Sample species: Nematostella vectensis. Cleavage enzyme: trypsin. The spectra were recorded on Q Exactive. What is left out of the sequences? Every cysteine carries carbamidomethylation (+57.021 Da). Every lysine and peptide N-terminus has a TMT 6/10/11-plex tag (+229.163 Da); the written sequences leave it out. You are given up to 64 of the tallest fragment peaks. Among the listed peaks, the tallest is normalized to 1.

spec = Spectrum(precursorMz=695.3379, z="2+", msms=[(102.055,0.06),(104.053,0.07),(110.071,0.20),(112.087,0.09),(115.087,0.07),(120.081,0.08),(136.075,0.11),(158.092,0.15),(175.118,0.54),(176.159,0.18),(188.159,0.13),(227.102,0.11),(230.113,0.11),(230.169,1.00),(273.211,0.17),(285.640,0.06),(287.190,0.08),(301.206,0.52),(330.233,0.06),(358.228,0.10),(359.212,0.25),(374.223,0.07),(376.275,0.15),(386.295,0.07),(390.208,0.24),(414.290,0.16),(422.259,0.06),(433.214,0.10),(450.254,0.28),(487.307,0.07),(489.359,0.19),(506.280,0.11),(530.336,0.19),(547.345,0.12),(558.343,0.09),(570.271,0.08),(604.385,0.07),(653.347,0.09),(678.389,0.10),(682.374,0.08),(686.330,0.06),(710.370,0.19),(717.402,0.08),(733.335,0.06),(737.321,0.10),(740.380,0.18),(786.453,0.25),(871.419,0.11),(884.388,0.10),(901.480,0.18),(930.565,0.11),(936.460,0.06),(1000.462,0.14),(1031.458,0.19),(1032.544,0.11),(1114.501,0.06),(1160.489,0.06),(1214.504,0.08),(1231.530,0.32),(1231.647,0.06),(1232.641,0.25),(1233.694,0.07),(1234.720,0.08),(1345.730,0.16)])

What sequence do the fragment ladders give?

Neutral precursor mass: 1388.661 Da, from m/z 695.3379 at charge 2+.

y ions: C-terminus first, starting mass water plus a proton (19.018):
y1 175.118: +156.100 = R
y? 390.208: +215.090 = a gap that could be N + T, or Q + S
y? 737.321: +347.113 = an open gap
y? 884.388: +147.067 = F
y? 1031.458: +147.070 = F
From: last y ion; to: whole peptide (MH+); difference: 358.21 = E with the terminal +229.16

Reading the b ions from the N-terminus, with a proton (1.007) as the start:
b1 359.212: +358.205 = E with the terminal +229.16
b2 506.280: +147.068 = F
b3 653.347: +147.067 = F
b4 740.380: +87.033 = S
b5 871.419: +131.039 = M
b6 1000.462: +129.043 = E
b? 1114.501: +114.039 = a mass that would fit N, or G + G
Subtract the last b ion from the whole peptide (MH+, less water): 257.16 = a gap that could be R + T

Joining the ladders at b 1114.501 and y 175.118: 101.06 = T

The steps fix EFFSME{114.039}TR, where a mass stands for residues that they leave open.

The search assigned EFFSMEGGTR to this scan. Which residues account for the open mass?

Gap 114.039 -> GG (114.043)
The whole peptide comes to 1388.660 Da, against 1388.661 measured.

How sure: near certain, 99%
Peaks accounted for:
| m/z | ion |
|---|---|
| 102.055 | E immonium |
| 104.053 | M immonium |
| 112.087 | R-NH3 immonium |
| 120.081 | F immonium |
| 158.092 | y1-NH3+ |
| 175.118 | y1+ |
| 230.169 | cleaved tag |
| 359.212 | b1+ |
| 390.208 | y4+ |
| 506.280 | b2+ |
| 653.347 | b3+ |
| 686.330 | precursor-H2O++ |
| 737.321 | y7+ |
| 740.380 | b4+ |
| 871.419 | b5+ |
| 884.388 | y8+ |
| 1000.462 | b6+ |
| 1031.458 | y9+ |
| 1114.501 | b8+ |